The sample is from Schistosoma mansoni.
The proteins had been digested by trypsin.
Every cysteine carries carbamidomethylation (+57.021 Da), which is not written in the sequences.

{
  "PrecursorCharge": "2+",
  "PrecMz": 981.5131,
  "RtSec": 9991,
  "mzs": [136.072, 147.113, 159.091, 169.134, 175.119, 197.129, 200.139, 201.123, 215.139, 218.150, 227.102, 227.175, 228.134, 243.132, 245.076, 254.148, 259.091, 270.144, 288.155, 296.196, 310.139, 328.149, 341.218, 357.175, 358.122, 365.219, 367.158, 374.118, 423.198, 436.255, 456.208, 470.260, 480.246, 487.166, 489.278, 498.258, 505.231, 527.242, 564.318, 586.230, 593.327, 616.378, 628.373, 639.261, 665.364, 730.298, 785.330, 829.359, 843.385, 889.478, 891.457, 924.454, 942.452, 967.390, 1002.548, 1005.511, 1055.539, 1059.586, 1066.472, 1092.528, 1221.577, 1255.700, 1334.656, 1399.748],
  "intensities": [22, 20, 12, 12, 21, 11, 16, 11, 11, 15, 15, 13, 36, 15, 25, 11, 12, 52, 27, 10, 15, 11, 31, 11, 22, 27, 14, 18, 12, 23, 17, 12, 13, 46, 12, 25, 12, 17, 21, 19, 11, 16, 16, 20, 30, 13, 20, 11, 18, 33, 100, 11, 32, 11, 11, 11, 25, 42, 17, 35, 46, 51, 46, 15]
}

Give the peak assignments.
* 147.11 = y1
* 218.15 = y2
* 365.22 = y3
* 436.26 = y4
* 564.32 = y5
* 665.36 = y6
* 891.46 = y8
* 1005.51 = y9
* 1092.53 = y10
* 1221.58 = y11
* 1334.66 = y12
* 288.16 = b3
* 628.37 = b6
* 200.14 = y2-H2O
* 201.12 = y2-NH3
* 270.14 = b3-H2O
* 498.26 = b5-NH3
* 310.14 = PET-H2O internal
* 328.15 = PET internal
* 341.22 = ILN internal
* 456.21 = PETQ internal
* 470.26 = NLLE internal

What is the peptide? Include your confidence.
#1 SSILNLLESNPETQAFAK, 0.99

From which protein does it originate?
Gynecophoral canal protein (A0A3Q0KVH0), residues 242 to 259 (other genes whose proteins hold it: 1).